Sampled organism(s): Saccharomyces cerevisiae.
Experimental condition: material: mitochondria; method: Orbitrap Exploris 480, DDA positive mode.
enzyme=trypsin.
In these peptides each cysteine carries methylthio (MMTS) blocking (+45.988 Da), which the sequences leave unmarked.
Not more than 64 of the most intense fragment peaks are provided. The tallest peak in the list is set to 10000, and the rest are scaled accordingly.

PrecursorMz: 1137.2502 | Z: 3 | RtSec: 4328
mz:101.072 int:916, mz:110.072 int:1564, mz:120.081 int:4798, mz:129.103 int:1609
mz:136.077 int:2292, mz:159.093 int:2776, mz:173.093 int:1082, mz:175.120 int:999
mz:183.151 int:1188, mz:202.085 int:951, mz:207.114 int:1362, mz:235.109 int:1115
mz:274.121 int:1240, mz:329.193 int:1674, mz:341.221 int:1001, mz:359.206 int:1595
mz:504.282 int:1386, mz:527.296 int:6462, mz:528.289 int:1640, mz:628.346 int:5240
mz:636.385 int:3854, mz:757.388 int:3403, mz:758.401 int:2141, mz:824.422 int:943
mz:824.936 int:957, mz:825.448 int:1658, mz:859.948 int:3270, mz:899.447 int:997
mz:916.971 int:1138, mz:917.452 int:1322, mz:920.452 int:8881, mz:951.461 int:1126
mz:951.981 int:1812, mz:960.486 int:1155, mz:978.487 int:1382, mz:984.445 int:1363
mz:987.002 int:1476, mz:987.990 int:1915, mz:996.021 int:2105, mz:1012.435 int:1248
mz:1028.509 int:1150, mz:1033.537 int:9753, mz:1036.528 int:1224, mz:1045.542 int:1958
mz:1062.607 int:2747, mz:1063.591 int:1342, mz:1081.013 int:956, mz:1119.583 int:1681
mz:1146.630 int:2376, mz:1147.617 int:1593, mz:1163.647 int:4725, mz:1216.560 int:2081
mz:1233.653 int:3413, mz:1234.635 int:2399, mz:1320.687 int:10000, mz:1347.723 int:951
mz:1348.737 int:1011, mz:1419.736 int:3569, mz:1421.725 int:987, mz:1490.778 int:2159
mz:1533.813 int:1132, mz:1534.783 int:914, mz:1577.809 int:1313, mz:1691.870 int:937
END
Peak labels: 175.120 [y1+] | 359.206 [y3+] | 527.296 [y5+] | 628.346 [y6+] | 757.388 [y7+] | 920.452 [y8+] | 1033.537 [y9+] | 1146.630 [y10+] | 1233.653 [y11+] | 1320.687 [y12+] | 1419.736 [y13+] | 1490.778 [y14+] | 1577.809 [y15+] | 1691.870 [y16+] | 173.093 [b2+] | 329.193 [b3+] | 636.385 [b6+] | 1062.607 [b10+] | 1163.647 [b11+] | 1347.723 [b13+] | 1533.813 [b14+] | 824.422 [b15++] | 859.948 [b16++] | 916.971 [b17++] | 960.486 [b18++] | 996.021 [b19++] | 1045.542 [b20++] | 207.114 [y4-NH3++] | 758.401 [b14-H2O++] | 951.981 [b18-NH3++] | 987.002 [b19-H2O++] | 1036.528 [b20-H2O++] | 202.085 [internal-NS] | 274.121 [internal-SW] | 136.077 [immonium Y] | 159.093 [immonium W] | 1348.737 [b13+ iso1]
First choice: ATRPPLPTLDTPSWNANSAVSSIIYETPAPSR, probability 99%
Modifications: none; Molecular formula: C151H237N41O49; Calculated mass: 3408.7314 Da; Precursor mass error: -0.8 ppm; Explained intensity: 72%; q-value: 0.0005; Protein: Acetolactate synthase small subunit, mitochondrial (ILV6, P25605); Position in protein: 41-72; Species: Saccharomyces cerevisiae; Precursor neutral mass: 3408.729 Da; Cleavage: one end was not made by the enzyme; Residues the ladder does not order: A1-T2, P4-L6, P7-D10, P12-S13, P28-A29, P30-S31